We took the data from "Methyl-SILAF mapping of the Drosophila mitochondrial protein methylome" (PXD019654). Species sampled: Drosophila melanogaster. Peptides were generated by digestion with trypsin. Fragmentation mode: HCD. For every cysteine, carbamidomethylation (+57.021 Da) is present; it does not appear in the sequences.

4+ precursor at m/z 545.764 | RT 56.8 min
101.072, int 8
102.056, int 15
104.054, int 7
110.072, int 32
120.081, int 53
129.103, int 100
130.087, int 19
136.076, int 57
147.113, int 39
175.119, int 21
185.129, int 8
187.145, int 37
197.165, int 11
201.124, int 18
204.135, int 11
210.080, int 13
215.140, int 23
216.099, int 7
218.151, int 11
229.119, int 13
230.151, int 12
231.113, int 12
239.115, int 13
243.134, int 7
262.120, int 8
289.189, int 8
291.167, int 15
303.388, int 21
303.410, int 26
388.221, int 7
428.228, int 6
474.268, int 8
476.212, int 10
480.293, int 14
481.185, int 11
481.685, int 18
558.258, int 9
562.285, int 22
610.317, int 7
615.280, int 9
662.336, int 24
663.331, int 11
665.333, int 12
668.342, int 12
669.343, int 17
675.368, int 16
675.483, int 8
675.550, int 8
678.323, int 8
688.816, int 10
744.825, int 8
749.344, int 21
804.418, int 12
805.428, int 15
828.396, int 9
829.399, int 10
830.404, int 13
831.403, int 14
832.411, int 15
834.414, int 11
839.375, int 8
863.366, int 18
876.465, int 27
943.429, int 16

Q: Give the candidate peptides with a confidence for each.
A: TKTSSGIEFNTAGHSNQESGK
Posterior probability: 0.99

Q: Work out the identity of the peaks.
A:
* 101.072 = immonium Q
* 102.056 = immonium E
* 110.072 = immonium H
* 120.081 = immonium F
* 129.103 = y1-H2O+
* 130.087 = y1-NH3+
* 147.113 = y1+
* 204.135 = y2+
* 230.151 = b2+
* 291.167 = y3+
* 558.258 = y11++
* 562.285 = b6+
* 615.280 = y12++
* 675.368 = b7+
* 688.816 = y13++
* 744.825 = y14-NH3++
* 749.344 = y7+
* 804.418 = b8+
* 943.429 = y9+

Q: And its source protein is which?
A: Voltage-dependent anion-selective channel (porin, Q94920), residues 32 to 52.

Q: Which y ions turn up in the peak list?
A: y1, y2, y3, y7, y9, y11, y12 and y13.

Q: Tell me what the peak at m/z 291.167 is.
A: m/z 291.167 is y3+: the last 3 residues (SGK), charge 1+.